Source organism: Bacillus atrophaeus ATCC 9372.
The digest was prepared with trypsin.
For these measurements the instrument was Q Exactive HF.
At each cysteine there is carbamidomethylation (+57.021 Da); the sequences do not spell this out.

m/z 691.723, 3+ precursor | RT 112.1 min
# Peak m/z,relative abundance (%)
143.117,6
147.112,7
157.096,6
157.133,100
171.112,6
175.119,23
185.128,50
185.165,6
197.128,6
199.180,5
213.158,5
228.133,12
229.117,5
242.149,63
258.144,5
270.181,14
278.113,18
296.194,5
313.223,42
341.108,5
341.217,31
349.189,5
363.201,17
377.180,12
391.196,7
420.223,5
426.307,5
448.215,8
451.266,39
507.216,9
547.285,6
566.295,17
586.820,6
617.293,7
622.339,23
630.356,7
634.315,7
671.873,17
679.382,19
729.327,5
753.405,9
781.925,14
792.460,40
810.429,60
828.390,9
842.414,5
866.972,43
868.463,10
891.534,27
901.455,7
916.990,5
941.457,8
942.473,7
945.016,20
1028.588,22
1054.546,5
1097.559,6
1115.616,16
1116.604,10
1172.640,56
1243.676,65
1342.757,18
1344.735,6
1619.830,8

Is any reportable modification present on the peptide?
Nope.

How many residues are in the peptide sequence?
It contains 20 residues.

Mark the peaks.
- 175.12: y1 +R
- 451.27: y3 +YL
- 566.30: y4 +D
- 679.38: y5 +I
- 792.46: y6 +L
- 891.53: y7 +V
- 1028.59: y8 +H
- 1115.62: y9 +S
- 1172.64: y10 +G
- 586.82: y10++
- 1243.68: y11 +A
- 622.34: y11++
- 1342.76: y12 +V
- 671.87: y12++
- 753.41: y13++ +Y
- 781.93: y14++ +G
- 810.43: y15++ +G
- 866.97: y16++ +L
- 945.02: y18++ +GV
- 185.13: b2 +AI
- 242.15: b3 +G
- 341.22: b4 +V
- 157.13: a2
- 313.22: a4
- 143.12: IG-CO internal
- 157.10: GV internal
- 171.11: IG internal
- 185.17: VL-CO internal
- 213.16: VL internal
- 228.13: LGG internal
- 229.12: ID internal
- 270.18: IGV internal
- 278.11: GGY internal
- 377.18: GGYV internal
- 391.20: LGGY internal

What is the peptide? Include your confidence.
- AIGVLGGYVAGSHVLIDYLR: confident

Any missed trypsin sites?
Count: 0.

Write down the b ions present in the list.
b2, b3 and b4.

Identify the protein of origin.
8-amino-7-ketopelargonate synthase (BATR1942_06300, A0ABM5LWI7), residues 240 to 259.

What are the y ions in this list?
y1, y3, y4, y5, y6, y7, y8, y9, y10, y11, y12, y13, y14, y15, y16 and y18.